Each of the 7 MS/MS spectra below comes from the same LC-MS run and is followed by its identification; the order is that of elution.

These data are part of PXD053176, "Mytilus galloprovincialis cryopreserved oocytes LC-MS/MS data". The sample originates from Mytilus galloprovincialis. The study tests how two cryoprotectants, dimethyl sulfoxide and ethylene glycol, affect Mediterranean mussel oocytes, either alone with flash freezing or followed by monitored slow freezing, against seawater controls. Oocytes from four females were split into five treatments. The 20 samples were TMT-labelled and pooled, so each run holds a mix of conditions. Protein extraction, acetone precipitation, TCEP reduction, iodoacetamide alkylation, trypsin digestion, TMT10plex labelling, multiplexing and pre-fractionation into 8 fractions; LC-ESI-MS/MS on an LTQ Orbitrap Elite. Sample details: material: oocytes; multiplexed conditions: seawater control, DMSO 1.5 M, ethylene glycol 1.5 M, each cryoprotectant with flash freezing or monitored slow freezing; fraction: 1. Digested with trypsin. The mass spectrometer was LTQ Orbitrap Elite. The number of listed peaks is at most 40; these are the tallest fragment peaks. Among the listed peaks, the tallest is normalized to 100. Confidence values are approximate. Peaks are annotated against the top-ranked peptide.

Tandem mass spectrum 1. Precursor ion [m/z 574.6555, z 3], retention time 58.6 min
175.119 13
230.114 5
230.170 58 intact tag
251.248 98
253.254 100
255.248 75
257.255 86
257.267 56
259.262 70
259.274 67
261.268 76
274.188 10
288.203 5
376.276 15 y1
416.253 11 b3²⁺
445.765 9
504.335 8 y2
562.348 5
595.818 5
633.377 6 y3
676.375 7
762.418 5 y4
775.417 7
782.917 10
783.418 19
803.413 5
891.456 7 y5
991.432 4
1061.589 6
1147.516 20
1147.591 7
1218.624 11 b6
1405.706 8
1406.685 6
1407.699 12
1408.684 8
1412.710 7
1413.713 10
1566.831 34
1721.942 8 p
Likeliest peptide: (+229.16)-EK(+229.16)DEEEQK(+229.16)
Confidence: 90%

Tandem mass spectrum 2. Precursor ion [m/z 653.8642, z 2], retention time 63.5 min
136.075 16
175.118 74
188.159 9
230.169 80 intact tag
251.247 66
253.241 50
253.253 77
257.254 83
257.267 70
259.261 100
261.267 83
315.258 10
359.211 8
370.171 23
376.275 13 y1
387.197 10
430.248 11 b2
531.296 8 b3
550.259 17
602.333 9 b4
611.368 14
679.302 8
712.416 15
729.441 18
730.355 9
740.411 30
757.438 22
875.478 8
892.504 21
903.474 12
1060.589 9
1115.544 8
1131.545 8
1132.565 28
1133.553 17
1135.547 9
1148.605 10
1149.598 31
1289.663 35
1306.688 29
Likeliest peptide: (+229.16)-AETAAEEK(+229.16)
Confidence: 90%

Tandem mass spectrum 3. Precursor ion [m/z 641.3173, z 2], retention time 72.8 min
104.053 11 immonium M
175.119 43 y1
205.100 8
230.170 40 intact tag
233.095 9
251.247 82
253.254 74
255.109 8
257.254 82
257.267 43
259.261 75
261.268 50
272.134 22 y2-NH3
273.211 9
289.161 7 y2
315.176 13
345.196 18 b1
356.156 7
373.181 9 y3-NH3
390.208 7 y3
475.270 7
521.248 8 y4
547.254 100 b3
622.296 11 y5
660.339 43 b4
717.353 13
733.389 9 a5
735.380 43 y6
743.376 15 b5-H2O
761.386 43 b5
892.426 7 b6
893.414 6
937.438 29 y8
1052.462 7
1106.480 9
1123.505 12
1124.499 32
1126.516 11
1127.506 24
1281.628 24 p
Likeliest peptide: (+229.16)-DSDITMTNR
Confidence: 99%

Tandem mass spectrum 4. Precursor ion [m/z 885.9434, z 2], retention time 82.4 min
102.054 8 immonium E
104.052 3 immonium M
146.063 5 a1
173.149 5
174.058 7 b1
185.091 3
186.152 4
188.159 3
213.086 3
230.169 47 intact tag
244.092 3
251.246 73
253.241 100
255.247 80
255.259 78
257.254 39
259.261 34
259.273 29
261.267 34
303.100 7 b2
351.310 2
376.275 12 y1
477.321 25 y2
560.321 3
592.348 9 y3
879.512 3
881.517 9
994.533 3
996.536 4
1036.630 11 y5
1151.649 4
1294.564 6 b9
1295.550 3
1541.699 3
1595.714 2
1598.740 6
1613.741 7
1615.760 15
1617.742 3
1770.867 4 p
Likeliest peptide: (+42.01)-METTDDSK(+229.16)DTK(+229.16)
Confidence: 90%

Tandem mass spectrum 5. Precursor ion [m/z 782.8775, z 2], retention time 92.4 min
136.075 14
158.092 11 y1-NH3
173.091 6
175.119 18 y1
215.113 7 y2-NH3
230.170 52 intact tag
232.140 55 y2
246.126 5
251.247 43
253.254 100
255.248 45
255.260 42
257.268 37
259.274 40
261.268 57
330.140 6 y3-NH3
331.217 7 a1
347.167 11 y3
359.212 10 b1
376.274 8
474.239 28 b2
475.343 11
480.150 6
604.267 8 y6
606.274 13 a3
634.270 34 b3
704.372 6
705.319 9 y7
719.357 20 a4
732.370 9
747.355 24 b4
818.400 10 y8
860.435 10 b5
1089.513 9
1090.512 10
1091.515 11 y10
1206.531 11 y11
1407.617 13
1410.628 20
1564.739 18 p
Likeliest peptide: (+229.16)-EDC(+57.02)IITAGEDGR
Confidence: 99%

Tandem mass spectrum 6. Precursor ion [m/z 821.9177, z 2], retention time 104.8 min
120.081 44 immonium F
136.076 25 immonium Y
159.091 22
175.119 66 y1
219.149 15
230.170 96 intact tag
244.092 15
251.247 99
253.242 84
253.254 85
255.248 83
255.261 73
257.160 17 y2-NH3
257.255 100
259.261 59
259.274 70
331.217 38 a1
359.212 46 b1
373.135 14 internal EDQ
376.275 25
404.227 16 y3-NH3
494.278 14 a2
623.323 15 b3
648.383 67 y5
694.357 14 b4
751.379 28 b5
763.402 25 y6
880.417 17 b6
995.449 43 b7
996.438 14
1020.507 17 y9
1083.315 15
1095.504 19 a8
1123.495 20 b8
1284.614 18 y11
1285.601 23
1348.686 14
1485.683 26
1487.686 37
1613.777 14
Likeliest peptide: (+229.16)-EYTAGEDQVFVR
Confidence: 99%

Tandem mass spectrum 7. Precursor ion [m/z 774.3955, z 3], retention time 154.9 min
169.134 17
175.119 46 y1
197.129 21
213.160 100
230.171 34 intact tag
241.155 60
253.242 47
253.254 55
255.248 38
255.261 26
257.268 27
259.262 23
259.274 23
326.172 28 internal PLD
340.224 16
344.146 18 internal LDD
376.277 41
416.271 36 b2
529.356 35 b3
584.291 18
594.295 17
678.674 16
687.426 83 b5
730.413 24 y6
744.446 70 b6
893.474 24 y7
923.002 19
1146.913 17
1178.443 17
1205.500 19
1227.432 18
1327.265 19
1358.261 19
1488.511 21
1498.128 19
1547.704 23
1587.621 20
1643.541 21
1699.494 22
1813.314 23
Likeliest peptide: (+229.16)-SVITGGPLDDDEYELAEIR
Confidence: 90%